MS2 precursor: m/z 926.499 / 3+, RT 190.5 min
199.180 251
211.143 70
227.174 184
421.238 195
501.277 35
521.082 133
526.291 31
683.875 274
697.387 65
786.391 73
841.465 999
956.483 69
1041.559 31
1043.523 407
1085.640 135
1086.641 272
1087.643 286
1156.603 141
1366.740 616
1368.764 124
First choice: LLAGENVALVSDAGTPLISDPGYHLVR
Chance of being right: 85%
Elemental formula: C124H201N33O39; Calculated monoisotopic mass: 2776.4759 Da; Source protein: Ribosomal RNA small subunit methyltransferase I (rsmI, Q88N86); Position in protein: 85-111; Observed mass: 2776.475 Da; Order not fixed by the main ion series: A3-V7, A8-T15, P16-L17, P21-R27
Assignments:
a2: 199.180
PL internal: 211.143
b2: 227.174
y7++: 421.238
y12++: 683.875
b7: 697.387
y7: 841.465
y8: 956.483
y9: 1043.523
y10: 1156.603
y12: 1366.740

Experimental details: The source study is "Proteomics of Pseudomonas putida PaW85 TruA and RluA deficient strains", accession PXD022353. The sample was obtained from Pseudomonas putida KT2440. The sample: strain: PaW85 (KT2440 isogenic); material: whole cells; genotype: rluA deletion; medium: M9 glucose + casamino acids; time: mid-log phase. Proteolytic enzyme: trypsin. Which instrument? LTQ Orbitrap XL.